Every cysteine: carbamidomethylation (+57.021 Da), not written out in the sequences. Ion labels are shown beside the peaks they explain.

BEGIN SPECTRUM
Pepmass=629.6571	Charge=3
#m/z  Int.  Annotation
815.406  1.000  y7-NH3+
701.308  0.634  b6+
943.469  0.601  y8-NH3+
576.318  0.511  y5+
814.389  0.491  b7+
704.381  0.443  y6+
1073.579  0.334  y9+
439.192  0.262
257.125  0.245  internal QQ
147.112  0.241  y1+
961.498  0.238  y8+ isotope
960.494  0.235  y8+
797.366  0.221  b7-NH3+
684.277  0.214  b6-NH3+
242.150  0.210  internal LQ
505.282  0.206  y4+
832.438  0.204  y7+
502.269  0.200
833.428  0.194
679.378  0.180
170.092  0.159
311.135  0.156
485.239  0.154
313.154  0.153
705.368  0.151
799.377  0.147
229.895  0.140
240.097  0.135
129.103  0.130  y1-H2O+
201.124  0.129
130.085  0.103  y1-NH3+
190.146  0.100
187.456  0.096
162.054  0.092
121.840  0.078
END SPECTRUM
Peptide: NMQQQALLQQQAMQVK
Estimated probability: 99%
Alternative assignments: none close
Modified residues: none | Formula: C78H135N25O25S2 | Monoisotopic mass: 1885.9502 Da | Mass error: -0.4 ppm | Share of listed intensity explained: 71% | Backbone bonds with an ion: 8 of 15 | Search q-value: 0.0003 | Protein match: Polyhomeotic-proximal chromatin protein-like isoform X1 (LOC113507882, A0A7E5X2I8) | Protein positions: 849-864 | Organism: Trichoplusia ni | Residues the ladder does not order: N1-A6, M13-V15

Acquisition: The study covers Spodoptera frugiperda and Trichoplusia ni. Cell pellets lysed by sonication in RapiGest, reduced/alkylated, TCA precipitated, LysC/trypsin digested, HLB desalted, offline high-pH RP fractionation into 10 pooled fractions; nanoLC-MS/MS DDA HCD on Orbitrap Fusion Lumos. Conditions of this sample: strain: High Five; material: cells; extract: tryptic peptides, high pH reversed-phase prefractionated; method: MaxQuant Andromeda peak list, HCD FTMS. Proteins were proteolysed with trypsin. The peak lists were processed by MaxQuant, which moves fragments of known charge to their 1+ m/z.